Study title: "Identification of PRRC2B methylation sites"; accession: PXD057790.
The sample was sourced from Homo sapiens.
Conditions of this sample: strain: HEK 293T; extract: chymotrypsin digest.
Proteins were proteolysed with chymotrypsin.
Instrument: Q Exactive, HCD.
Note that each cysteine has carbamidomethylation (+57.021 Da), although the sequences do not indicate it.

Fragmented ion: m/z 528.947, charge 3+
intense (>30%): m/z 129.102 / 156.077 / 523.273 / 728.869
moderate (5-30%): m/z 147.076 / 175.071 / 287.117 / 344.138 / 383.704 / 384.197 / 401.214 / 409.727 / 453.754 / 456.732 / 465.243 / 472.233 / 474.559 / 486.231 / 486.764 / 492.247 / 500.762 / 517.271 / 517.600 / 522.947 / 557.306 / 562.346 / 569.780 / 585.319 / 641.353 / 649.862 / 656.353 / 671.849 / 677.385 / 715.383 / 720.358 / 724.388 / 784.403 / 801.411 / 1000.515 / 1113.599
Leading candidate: KNTRETAQAIKGMH
Est. probability: 0.99
Modified residues: none | Chemical formula: C65H113N23O21S | Intensity explained: 69% | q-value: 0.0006 | Protein match: Large ribosomal subunit protein uL22 (RPL17, P18621) | Order not shown by the fragments: T3-A7
Peak assignments: 156.08 (y1) | 287.12 (y2) | 344.14 (y3) | 472.23 (y4) | 585.32 (y5) | 656.35 (y6) | 671.85 (y12 2+) | 728.87 (y13 2+) | 401.21 (b7 2+) | 465.24 (b8 2+) | 1000.52 (b9) | 500.76 (b9 2+) | 1113.60 (b10) | 557.31 (b10 2+) | 649.86 (b12 2+) | 715.38 (b13 2+) | 384.20 (y7-NH3 2+) | 720.36 (y13-NH3 2+) | 456.73 (b8-NH3 2+) | 492.25 (b9-NH3 2+) | 641.35 (b12-NH3 2+) | 522.95 (precursor-H2O 3+) | 523.27 (precursor-NH3 3+)